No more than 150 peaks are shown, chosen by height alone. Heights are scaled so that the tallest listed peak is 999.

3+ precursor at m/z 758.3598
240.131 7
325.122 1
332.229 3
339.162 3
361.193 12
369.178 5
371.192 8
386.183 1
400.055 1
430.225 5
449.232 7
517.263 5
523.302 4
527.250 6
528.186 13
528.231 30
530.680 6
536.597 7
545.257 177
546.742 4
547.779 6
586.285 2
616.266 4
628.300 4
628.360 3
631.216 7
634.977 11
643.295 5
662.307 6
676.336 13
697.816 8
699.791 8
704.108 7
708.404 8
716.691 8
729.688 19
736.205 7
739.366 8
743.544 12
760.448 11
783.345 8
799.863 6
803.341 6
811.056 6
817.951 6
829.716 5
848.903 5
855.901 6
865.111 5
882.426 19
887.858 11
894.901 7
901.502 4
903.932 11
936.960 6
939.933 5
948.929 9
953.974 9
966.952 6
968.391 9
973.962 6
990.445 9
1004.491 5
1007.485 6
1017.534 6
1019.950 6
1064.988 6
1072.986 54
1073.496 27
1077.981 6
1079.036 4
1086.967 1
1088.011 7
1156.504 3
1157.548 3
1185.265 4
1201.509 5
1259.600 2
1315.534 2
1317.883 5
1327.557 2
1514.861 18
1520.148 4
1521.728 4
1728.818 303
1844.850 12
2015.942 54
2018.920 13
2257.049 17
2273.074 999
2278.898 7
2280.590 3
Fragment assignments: 361.193 [y2 +WR], 676.336 [y5 +VES], 990.445 [y8 +ENA], 1728.818 [y14], 2015.942 [y17 +ATD], 1072.986 [y18(2+) +E], 430.225 [b4], 545.257 [b5 +D], 848.903 [b15(2+)], 855.901 [y14-H2O(2+)], 240.131 [b2-H2O], 527.250 [b5-H2O], 528.231 [b5-NH3], 697.816 [b12-H2O(2+)], 517.263 [a5], 2273.074 [p], 1073.496 [y18(2+)+i]
Leading candidate: KEATDPRPC(+57.02)EVENAVESWR - fairly high, 90%
Mods: carbamidomethylation on C9
Cleavages seen: 8 of 18
Protein match: F-actin-capping protein subunit alpha-2 (CAPZA2, P47755)
Observed mass: 2272.058 Da

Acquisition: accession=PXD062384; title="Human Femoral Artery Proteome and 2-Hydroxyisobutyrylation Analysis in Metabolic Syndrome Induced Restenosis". Sample origin: Homo sapiens. The peptides result from digestion with trypsin. MS used: timsTOF Pro. The software merged each recognised isotope cluster into one peak at charge 1.